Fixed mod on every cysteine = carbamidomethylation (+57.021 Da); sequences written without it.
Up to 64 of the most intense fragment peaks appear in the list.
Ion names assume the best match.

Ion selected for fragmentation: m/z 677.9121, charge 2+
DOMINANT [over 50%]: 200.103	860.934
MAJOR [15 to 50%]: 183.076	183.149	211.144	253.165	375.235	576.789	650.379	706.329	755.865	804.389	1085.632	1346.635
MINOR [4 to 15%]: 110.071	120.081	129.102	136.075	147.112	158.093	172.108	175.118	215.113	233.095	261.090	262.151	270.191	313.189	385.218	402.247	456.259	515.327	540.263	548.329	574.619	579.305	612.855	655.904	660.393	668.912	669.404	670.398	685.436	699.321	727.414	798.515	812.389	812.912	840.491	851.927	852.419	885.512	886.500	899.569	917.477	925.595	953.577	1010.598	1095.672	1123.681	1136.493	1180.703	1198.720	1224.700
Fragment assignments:
- y1-NH3, 158.093
- y1, 175.118
- y2-NH3, 215.113
- b2-NH3, 253.165
- b2, 270.191
- y4-NH3, 385.218
- y4, 402.247
- b4, 456.259
- y5, 515.327
- y12-NH3^2, 612.855
- precursor-H2O^2, 668.912
- precursor-NH3^2, 669.404
- b6, 670.398
- y7, 685.436
- b7, 727.414
- y8, 798.515
- b8, 840.491
- y9, 899.569
- b9, 953.577
- b10, 1010.598
- y11, 1085.632
- b11, 1123.681
- b12, 1180.703
- y12-NH3, 1224.700
Peptide candidates:
#1 IRGETLGIIGLGR | 99%
Mods: none | Calculated monoisotopic mass: 1353.8092 Da | Explained intensity: 27% | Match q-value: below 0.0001

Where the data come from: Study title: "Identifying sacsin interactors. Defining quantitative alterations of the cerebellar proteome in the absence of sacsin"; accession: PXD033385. Species listed for the study: Homo sapiens and Mus musculus. Sample conditions: strain: C57BL/6; material: cerebellum; genotype: wild type; extract: whole tissue lysate (8 M urea); method: Orbitrap Exploris 480. Proteolytic enzyme: trypsin. Precursor fragmentation: HCD.